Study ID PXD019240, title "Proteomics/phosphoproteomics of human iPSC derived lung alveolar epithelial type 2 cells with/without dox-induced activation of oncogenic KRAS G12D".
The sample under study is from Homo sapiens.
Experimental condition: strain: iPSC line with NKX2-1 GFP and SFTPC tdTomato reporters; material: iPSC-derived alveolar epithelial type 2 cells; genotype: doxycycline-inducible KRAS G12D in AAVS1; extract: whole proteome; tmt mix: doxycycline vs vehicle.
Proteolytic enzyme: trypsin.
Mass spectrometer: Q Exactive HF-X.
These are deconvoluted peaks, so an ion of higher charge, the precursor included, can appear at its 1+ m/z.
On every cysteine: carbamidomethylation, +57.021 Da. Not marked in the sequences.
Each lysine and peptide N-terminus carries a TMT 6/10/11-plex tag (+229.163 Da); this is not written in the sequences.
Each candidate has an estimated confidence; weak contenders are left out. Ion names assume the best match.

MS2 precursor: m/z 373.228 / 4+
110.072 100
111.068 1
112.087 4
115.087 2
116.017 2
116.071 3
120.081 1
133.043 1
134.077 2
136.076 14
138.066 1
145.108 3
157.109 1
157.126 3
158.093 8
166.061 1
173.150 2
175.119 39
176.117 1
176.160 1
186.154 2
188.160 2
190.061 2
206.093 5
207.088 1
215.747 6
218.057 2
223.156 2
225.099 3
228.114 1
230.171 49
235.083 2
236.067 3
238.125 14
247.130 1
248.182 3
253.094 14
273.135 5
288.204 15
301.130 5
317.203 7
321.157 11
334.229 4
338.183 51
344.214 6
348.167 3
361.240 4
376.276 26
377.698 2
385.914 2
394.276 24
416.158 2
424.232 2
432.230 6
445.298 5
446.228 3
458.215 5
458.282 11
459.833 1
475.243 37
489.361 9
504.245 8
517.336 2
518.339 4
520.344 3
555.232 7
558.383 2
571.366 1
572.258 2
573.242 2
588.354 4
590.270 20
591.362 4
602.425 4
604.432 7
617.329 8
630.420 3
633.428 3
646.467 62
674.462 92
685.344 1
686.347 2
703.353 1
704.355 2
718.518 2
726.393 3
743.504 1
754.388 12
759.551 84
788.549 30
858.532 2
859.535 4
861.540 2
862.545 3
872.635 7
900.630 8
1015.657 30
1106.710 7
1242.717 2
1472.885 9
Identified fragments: 175.119 is y1 +R, 338.183 is y2 +Y, 475.243 is y3 +H, 238.125 is y3^2+, 590.270 is y4 +D, 703.353 is y5 +I, 317.203 is b1 +S, 674.462 is b2 +K, 394.276 is b3^2+ +L, 900.630 is b4 +I, 1015.657 is b5 +D, 157.109 is y1-H2O, 158.093 is y1-NH3, 321.157 is y2-NH3, 458.215 is y3-NH3, 572.258 is y4-H2O, 573.242 is y4-NH3, 685.344 is y5-H2O, 646.467 is a2, 759.551 is a3, 872.635 is a4, 225.099 is internal DH-CO, 253.094 is internal DH, 273.135 is internal HY-CO, 301.130 is internal HY, 416.158 is internal DHY, 110.072 is imm. H, 112.087 is imm. R-NH3, 136.076 is imm. Y, 230.171 is whole tag
Top candidate: SKLIDHYR [99%]
Molecular formula: C62[13C]8H114N16[15N]2O17 | Calculated mass: 1488.8818 Da | Source protein: Zinc finger protein 746 (ZNF746, Q6NUN9) | Residues: 551-558 | Taxon: Homo sapiens